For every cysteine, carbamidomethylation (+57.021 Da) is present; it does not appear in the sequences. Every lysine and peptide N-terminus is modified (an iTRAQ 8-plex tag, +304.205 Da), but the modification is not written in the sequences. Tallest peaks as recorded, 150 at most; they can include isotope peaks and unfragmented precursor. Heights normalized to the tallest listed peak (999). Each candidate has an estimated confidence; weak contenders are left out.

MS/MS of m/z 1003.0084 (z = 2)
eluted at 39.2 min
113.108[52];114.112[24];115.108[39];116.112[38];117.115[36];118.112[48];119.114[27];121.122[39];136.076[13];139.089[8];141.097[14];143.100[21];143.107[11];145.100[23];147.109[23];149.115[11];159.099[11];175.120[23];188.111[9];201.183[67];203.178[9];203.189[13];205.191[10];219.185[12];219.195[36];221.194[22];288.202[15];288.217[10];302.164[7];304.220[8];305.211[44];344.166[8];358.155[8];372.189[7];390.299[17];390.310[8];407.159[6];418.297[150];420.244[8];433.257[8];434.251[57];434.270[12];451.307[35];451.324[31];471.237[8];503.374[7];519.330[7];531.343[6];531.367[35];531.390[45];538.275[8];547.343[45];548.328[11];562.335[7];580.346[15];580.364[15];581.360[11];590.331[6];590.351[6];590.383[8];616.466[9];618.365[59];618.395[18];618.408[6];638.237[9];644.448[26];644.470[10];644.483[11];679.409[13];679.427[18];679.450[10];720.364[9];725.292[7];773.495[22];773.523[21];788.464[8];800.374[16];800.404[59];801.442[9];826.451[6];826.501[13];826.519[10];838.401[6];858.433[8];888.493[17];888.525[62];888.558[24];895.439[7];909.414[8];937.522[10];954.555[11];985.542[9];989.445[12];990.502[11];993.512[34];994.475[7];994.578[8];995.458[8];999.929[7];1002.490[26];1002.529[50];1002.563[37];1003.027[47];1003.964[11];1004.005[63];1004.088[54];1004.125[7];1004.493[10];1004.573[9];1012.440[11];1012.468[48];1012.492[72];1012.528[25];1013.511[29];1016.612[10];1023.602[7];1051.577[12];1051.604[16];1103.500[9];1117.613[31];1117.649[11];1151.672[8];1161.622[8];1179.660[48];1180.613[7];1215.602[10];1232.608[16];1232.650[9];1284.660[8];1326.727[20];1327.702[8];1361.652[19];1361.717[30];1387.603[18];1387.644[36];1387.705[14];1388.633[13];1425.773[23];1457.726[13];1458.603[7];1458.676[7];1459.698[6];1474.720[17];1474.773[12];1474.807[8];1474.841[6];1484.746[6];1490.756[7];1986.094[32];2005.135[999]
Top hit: ELAPYDPDWYYIR - 90%
Theoretical neutral mass: 2003.9936 Da
Intensity explained: 20%
Protein match: 40S ribosomal protein (Ahy_A04g017240, A0A445DAE7)
Organism: Arachis hypogaea
Neutral mass: 2004.002 Da
Residues the ladder does not order: P4-D6, P7-D8, W9-Y11
Annotation:
m/z 175.120: y1
m/z 288.202: y2
m/z 800.404: y5
m/z 1012.492: y7
m/z 1387.644: y10
m/z 1458.676: y11
m/z 434.251: b1
m/z 547.343: b2
m/z 618.365: b3
m/z 993.512: b6
m/z 433.257: y3-H2O
m/z 995.458: y7-NH3
m/z 590.383: a3
m/z 994.475: prec-NH3++
m/z 136.076: Y immonium
m/z 305.211: intact tag
m/z 113.108: reporter ion
m/z 114.112: reporter ion
m/z 115.108: reporter ion
m/z 116.112: reporter ion
m/z 117.115: reporter ion
m/z 118.112: reporter ion
m/z 119.114: reporter ion
m/z 121.122: reporter ion

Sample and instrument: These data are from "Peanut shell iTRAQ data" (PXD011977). The sample derives from Arachis hypogaea. Recorded for this sample: run type: fraction series; material: shell; extract: high-pH reversed-phase peptide fraction; itraq channels: mixed treatment conditions. Digestion was done with trypsin. Tandem mass spectra were obtained on TripleTOF 5600.